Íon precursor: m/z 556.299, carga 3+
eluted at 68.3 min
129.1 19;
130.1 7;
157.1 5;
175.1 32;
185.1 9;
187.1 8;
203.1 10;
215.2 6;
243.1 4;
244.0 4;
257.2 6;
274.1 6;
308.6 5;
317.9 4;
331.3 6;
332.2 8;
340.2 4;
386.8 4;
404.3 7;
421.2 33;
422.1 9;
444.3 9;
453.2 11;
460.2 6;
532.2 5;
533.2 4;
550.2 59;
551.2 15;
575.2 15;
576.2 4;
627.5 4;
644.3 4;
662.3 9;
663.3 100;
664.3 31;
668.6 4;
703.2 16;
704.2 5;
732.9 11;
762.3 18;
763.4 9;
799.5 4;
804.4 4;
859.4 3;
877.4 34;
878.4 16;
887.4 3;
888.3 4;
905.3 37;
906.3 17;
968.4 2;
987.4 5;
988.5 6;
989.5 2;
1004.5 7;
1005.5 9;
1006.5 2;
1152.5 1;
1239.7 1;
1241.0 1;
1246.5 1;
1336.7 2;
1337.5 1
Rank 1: TTKPSFQDVLEFVR (secure)
Formula: C76H119N19O23; Calculated mass: 1665.8726 Da; Explained intensity: 78%; Precursor neutral mass: 1665.875 Da; Cleavage: one end was not made by the enzyme; Order not fixed by the main ion series: none
Fragment matches:
  175.1 y1 +R
  274.1 y2 +V
  421.2 y3 +F
  550.2 y4 +E
  663.3 y5 +L
  762.3 y6 +V
  877.4 y7 +D
  1005.5 y8 +Q
  1152.5 y9 +F
  1239.7 y10 +S
  1336.7 y11 +P
  732.9 y12(2+) +K
  203.1 b2 +TT
  331.3 b3 +K
  662.3 b6 +PSF
  905.3 b8 +QD
  453.2 b8(2+)
  1004.5 b9 +V
  1246.5 b11 +LE
  404.3 y3-NH3
  532.2 y4-H2O
  859.4 y7-H2O
  988.5 y8-NH3
  185.1 b2-H2O
  644.3 b6-H2O
  386.8 b7-H2O(2+)
  887.4 b8-H2O
  888.3 b8-NH3
  444.3 b8-H2O(2+)
  422.1 y3 13C
  551.2 y4 13C
  664.3 y5 13C
  763.4 y6 13C
  878.4 y7 13C
  906.3 b8 13C
  989.5 y8-NH3 13C
  1006.5 y8 13C
  1337.5 y11 13C

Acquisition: Protease for the digest: trypsin. Acquisition details: instrument Orbitrap Fusion, fragmentation HCD. Fragment masses are of low resolution, good to about 0.5 m/z.